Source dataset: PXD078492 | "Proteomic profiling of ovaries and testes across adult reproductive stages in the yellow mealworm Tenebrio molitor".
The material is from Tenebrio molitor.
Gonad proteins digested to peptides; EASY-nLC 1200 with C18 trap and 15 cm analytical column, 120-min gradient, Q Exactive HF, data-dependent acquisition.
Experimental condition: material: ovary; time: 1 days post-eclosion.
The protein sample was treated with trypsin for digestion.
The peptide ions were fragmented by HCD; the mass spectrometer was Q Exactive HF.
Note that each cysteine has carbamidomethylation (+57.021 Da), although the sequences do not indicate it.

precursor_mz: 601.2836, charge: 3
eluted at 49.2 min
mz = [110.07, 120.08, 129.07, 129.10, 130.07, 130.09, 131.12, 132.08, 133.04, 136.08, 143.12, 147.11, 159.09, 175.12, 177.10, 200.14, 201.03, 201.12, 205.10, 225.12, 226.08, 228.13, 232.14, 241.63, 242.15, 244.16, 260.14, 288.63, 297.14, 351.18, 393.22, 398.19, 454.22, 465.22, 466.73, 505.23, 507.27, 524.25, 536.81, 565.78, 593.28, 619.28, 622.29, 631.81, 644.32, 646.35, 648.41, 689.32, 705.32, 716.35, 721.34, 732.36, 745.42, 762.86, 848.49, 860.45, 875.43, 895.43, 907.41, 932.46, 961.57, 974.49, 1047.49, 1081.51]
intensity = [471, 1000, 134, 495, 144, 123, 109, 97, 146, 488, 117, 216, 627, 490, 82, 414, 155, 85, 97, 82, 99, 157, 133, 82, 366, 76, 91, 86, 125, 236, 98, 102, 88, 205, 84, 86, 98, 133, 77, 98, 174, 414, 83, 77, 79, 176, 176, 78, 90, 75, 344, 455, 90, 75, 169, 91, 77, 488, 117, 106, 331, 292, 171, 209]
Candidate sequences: {"HGGVNQQWYINNTDR": 0.99}
Precursor mass error: -0.1 ppm
Matched intensity: 45%
Protein match: Ricin B lectin domain-containing protein (GEV33_010580, A0A8J6HCD2)
Position in protein: 265-279
Organism: Tenebrio molitor
Marked peaks:
- imm(H), 110.07
- imm(Y), 136.08
- imm(W), 159.09
- y1, 175.12
- internal IN-CO, 200.14
- internal IN, 228.13
- b6-NH3^2+, 288.63
- b6^2+, 297.14
- b4, 351.18
- b8^2+, 454.22
- b5, 465.22
- y4, 505.23
- b6, 593.28
- y5, 619.28
- b7, 721.34
- y6, 732.36
- y7, 895.43
- b8, 907.41
- y8, 1081.51